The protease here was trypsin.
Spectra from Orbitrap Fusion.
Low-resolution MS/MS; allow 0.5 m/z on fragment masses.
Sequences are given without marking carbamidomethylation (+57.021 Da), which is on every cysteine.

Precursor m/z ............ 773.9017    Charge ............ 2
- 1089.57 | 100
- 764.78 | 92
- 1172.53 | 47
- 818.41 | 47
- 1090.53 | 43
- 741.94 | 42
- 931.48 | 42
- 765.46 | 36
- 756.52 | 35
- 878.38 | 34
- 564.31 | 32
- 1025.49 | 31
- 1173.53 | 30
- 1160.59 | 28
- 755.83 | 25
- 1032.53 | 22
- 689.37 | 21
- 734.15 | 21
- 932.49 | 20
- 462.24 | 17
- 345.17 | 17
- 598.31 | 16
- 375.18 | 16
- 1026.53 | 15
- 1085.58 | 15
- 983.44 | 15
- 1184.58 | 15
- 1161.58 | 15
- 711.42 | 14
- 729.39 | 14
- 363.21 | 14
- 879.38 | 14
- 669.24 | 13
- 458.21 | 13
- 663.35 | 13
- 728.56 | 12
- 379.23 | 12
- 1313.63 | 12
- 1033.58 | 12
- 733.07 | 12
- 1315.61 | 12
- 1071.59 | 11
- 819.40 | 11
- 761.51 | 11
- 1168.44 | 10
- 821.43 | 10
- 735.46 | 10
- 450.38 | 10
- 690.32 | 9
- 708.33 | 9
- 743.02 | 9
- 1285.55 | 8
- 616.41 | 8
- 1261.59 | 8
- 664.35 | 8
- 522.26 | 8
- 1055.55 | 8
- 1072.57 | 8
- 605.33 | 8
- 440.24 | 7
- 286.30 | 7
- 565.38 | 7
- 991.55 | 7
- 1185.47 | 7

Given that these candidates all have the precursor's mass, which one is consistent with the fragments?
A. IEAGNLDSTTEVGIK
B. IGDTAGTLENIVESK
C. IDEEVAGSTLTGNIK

IGDTAGTLENIVESK, labeled B. Matched b and y ions stand at 1 for A, 16 for B and 1 for C.

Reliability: 99%
Fragment matches: 363.21 y3; 462.24 y4; 689.37 y6; 818.41 y7; 931.48 y8; 1032.53 y9; 1089.57 y10; 1160.59 y11; 1261.59 y12; 286.30 b3; 458.21 b5; 616.41 b7; 729.39 b8; 1085.58 b11; 1184.58 b12; 1313.63 b13; 345.17 y3-H2O; 1071.59 y10-H2O; 440.24 b5-H2O; 598.31 b7-H2O; 711.42 b8-H2O; 764.78 p-H2O++; 690.32 y6 isotope; 819.40 y7 isotope; 932.49 y8 isotope; 1033.58 y9 isotope; 1090.53 y10 isotope; 1161.58 y11 isotope; 1185.47 b12 isotope